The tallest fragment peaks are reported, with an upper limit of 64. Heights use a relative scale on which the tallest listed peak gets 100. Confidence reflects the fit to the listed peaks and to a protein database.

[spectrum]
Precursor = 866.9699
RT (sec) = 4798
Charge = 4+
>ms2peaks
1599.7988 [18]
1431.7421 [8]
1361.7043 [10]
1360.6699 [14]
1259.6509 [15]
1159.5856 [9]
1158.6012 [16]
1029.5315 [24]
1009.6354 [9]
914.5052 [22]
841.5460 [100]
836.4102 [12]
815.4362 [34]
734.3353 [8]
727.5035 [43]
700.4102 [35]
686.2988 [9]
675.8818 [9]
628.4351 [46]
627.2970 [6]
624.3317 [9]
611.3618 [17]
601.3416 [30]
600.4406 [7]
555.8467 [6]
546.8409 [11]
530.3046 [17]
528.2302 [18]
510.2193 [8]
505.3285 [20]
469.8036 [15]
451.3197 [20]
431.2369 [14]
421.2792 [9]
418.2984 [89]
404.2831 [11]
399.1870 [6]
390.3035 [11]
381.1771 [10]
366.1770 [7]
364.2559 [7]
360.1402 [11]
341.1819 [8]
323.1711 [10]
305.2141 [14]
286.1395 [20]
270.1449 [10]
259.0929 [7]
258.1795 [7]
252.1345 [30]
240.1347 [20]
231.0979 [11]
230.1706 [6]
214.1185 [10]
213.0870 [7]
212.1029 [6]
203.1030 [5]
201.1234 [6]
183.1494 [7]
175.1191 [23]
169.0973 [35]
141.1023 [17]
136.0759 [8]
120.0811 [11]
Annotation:
175.12	y(1)
431.24	y(4)
530.30	y(5)
601.34	y(6)
700.41	y(7)
815.44	y(8)
914.51	y(9)
1029.53	y(10)
1360.67	y(13)
1599.80	y(16)
418.30	b(1)
628.44	b(3)
727.50	b(4)
841.55	b(5)
1009.64	b(7)
390.30	a(1)
600.44	a(3)
141.10	int. PA-CO
169.10	int. PA
203.10	int. TT
212.10	int. NP
213.09	int. TE-H2O
214.12	int. VN
231.10	int. TE
240.13	int. PAA
252.13	int. PAT-H2O
259.09	int. EE
270.14	int. PAT
286.14	int. IGD
341.18	int. PAAT
360.14	int. TEE
399.19	int. PATE
528.23	int. PATEE
627.30	int. PATEEV
305.21	intact tag
ID: [TMTpro]-IPIVNPATEEVIGDIPAATTEDVDVAVNAAR (high, 99%)
Mods: a TMTpro tag on the N-terminus | Chemical formula: C145[13C]7H251N37[15N]2O52 | Calculated mass: 3463.8371 Da | Backbone bonds with an ion: 15 of 30 | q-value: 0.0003 | Protein: Aminoaldehyde dehydrogenase ALDH10A8, chloroplastic (ALDH10A8, Q9S795) | Organism: Arabidopsis thaliana | Measured neutral mass: 3463.850 Da | Order not fixed by the main ion series: P2-I3, P6-A7, T8-I15, P16-A18, T19-E21, N28-A30

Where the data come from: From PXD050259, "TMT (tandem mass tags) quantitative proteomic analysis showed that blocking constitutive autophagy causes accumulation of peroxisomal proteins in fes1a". Taxonomy: Arabidopsis thaliana. Sample conditions: material: seedlings; medium: MS solid medium. The protein sample was treated with trypsin for digestion. Spectra from Q Exactive HF, fragmentation method HCD.